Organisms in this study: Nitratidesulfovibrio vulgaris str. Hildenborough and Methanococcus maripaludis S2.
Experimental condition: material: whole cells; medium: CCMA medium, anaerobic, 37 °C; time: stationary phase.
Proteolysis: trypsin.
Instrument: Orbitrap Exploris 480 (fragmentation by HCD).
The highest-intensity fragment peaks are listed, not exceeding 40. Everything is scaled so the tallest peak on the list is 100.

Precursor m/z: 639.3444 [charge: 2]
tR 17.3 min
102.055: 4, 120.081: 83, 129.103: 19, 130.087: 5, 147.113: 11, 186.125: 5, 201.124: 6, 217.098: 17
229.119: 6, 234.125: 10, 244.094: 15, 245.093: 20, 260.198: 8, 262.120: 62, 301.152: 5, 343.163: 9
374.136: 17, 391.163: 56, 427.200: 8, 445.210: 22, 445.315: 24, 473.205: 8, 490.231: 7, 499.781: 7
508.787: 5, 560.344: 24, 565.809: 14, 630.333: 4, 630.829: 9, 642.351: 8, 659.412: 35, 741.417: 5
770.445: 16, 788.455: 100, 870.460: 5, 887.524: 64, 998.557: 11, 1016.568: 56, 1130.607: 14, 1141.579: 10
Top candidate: FNEVEVDGKLK
Probability correct: 99%
Molecular formula: C57H92N14O19
Theoretical neutral mass: 1276.6663 Da
Precursor error: +6.2 ppm
Cleavages seen: 9 of 10
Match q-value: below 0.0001
From protein: Formate dehydrogenase, beta subunit, putative (DVU_2481, Q728X1)
Position in protein: 79-89
Observed mass: 1276.674 Da
Fragment annotation: imm(E) = 102.06; imm(F) = 120.08; y1-H2O = 129.10; y1-NH3 = 130.09; y1 = 147.11; internal GK = 186.13; internal EV-CO = 201.12; internal EV = 229.12; a2 = 234.13; internal NE = 244.09; b2-NH3 = 245.09; y2 = 260.20; b2 = 262.12; internal DGK = 301.15; internal NEV = 343.16; b3-NH3 = 374.14; b3 = 391.16; y4 = 445.32; b4-NH3 = 473.21; b4 = 490.23; y9-H2O++ = 499.78; y9++ = 508.79; y5 = 560.34; y10++ = 565.81; p-H2O++ = 630.33; p-NH3++ = 630.83; y6 = 659.41; y7-H2O = 770.45; y7 = 788.46; y8 = 887.52; y9-H2O = 998.56; y9 = 1016.57; y10 = 1130.61